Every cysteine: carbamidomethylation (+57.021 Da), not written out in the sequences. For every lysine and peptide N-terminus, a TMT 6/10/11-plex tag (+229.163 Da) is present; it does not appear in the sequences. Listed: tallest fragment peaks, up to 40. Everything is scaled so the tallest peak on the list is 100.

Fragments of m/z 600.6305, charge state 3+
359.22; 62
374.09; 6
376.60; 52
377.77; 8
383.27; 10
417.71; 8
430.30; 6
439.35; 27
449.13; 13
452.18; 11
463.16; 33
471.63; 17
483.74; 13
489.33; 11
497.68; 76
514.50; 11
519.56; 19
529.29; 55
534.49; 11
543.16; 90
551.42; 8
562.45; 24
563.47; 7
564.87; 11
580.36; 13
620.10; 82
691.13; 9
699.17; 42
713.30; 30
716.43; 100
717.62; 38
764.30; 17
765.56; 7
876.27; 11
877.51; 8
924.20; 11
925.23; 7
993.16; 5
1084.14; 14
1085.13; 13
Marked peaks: 359.22: y1-NH3 or y4++, 463.16: b5++, 514.50: b2, 543.16: b6++, 562.45: y2, 563.47: y2 isotope, 620.10: b8++, 713.30: b9++, 716.43: y4, 717.62: y4 isotope, 764.30: b4, 876.27: y5
Match: FHSYCCPGWK
Probability: 0.99
Formula: C77[13C]8H120N18[15N]2O19S2 | Precursor error: +0.4 ppm | Backbone bonds with an ion: 6 of 9 | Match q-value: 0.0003 | Protein: Fibrillin-2 (FBN2, P35556) | Residues: 93-102 | Taxon: Homo sapiens | Residues whose order the peaks leave open: F1-H2, S3-Y4, P7-G8

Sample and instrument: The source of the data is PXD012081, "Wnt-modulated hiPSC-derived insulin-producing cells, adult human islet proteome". Organism: Homo sapiens. Sample details: run type: fraction series; material: hiPSC-derived pancreatic endocrine cells and adult pancreatic islets (mixed in TMT pool); extract: basic pH reversed-phase peptide fraction. Proteins were proteolysed with trypsin. Setup: Orbitrap Fusion, CID. Fragment masses are of low resolution, good to about 0.5 m/z.